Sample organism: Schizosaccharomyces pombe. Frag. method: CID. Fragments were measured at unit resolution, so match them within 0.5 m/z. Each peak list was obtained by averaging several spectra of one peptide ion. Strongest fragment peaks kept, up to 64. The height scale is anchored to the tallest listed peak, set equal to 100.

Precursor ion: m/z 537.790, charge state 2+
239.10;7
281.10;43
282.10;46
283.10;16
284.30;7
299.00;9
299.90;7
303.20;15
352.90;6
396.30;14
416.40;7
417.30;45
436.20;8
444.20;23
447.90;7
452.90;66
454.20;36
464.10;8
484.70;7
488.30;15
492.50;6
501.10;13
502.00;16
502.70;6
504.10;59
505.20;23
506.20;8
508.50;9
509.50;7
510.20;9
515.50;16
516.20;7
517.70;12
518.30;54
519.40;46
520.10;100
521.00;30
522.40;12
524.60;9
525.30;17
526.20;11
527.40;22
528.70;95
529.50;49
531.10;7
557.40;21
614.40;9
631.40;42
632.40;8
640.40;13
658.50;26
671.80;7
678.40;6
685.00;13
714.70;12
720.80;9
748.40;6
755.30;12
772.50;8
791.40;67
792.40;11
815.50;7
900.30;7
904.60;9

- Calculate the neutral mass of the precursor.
  Neutral mass: 1073.565 Da; formula: (m/z − 1.00728) × 2.

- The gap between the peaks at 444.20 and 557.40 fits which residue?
  A difference of 113.20 is observed; it matches leucine or isoleucine (L/I), residue mass 113.08.

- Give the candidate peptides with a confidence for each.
  GLLC[+57.0215]LTNQR (99%)

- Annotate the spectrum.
  303.20 is y2, 417.30 is y3, 518.30 is y4, 631.40 is y5, 791.40 is y6, 396.30 is y6 2+, 904.60 is y7, 452.90 is y7 2+, 444.20 is b4, 557.40 is b5, 658.50 is b6, 772.50 is b7, 614.40 is y5-NH3, 640.40 is b6-H2O, 528.70 is parent-H2O 2+, 632.40 is y5 13C, 792.40 is y6 13C